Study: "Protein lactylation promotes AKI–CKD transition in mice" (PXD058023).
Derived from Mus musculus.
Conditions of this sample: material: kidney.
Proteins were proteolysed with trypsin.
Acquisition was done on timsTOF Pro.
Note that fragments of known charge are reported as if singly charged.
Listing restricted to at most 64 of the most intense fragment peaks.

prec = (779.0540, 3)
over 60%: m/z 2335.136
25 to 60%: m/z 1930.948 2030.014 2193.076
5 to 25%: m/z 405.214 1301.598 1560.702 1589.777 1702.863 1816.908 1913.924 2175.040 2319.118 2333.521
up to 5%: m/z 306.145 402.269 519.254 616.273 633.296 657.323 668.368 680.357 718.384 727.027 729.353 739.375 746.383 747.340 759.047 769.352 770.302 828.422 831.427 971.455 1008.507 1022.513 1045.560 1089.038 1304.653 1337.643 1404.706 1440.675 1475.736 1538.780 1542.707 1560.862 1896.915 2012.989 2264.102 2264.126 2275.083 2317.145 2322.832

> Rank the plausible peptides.
AAYVNNLNATEEK[hydroxyisobutyryl]YHEALAK
ID confidence: 0.90

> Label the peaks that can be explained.
306.15  b3
402.27  y4
405.21  b4
519.25  b5
616.27  b6-NH3
633.30  b6
668.37  y6
718.38  a7
729.35  b7-NH3
746.38  b7
831.43  y7
1045.56  y8
1404.71  y11
1475.74  y12
1589.78  y13
1702.86  y14
1816.91  y15
1913.92  y16-NH3
1930.95  y16
2012.99  y17-NH3
2030.01  y17
2175.04  y18-H2O
2193.08  y18
2264.13  y19

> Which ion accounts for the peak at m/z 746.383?
For m/z 746.383, the assignment is b7: the first 7 residues (AAYVNNL), charge 1+.